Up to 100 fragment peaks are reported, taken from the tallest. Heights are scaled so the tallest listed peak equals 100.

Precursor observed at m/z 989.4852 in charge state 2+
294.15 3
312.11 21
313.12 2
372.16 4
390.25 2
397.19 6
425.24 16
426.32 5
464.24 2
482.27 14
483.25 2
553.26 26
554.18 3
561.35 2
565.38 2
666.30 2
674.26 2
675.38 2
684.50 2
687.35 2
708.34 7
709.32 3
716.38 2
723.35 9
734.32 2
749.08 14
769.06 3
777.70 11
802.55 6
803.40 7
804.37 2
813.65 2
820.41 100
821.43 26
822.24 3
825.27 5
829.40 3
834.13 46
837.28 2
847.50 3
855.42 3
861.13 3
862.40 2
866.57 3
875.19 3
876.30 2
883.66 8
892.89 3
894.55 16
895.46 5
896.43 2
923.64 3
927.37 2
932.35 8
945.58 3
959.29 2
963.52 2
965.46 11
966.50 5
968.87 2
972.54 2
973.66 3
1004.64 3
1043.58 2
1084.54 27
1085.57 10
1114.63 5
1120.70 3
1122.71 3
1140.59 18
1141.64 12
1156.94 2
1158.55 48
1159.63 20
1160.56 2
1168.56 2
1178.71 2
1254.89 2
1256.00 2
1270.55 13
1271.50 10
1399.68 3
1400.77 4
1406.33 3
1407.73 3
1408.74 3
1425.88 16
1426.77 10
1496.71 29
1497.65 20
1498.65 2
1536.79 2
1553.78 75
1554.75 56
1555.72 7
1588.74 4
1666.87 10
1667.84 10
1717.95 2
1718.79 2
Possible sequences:
- DPVIGPEWTYPGIYENK (almost certain, 99%)
Chemical formula: C93H132N20O28; Calculated monoisotopic mass: 1976.9520 Da; Matched intensity: 85%; Bond coverage: 14 of 16; Protein's organism: Trypanosoma brucei; Observed mass: 1976.956 Da; Stretches of unproven order: T9-Y10, N16-K17
Identified fragments:
294.15 → b3-H2O
312.11 → b3
372.16 → y3-H2O
390.25 → y3
397.19 → a4
425.24 → b4
426.32 → b4 isotope
464.24 → b5-H2O
482.27 → b5
483.25 → b5 isotope
553.26 → y4
554.18 → y4 isotope
561.35 → b6-H2O
666.30 → y5
708.34 → b7
709.32 → b7 isotope
723.35 → y6
749.08 → y12++
777.70 → y13++
803.40 → y7-NH3
804.37 → y7-NH3 isotope
820.41 → y7
821.43 → y7 isotope
834.13 → y14++
883.66 → y15++
894.55 → b8
895.46 → b8 isotope
932.35 → y16++
965.46 → y8-H2O
1084.54 → y9
1085.57 → y9 isotope
1140.59 → b10-H2O
1141.64 → b10-H2O isotope
1158.55 → b10
1159.63 → b10 isotope
1270.55 → y10
1271.50 → y10 isotope
1399.68 → y11
1407.73 → b13-H2O
1425.88 → b13
1426.77 → b13 isotope
1496.71 → y12
1497.65 → y12 isotope
1553.78 → y13
1554.75 → y13 isotope
1588.74 → b14
1666.87 → y14
1667.84 → y14 isotope
1717.95 → b15
1718.79 → b15 isotope

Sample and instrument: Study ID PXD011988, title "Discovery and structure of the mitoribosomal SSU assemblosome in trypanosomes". Sample source (organism): Trypanosoma brucei brucei TREU927. Conditions of this sample: strain: TREU927; material: affinity-purified mitoribosomal small subunit assembly intermediate. The proteins were cleaved with trypsin. Run on LTQ Orbitrap Elite. Low-resolution MS/MS; allow 0.5 m/z on fragment masses.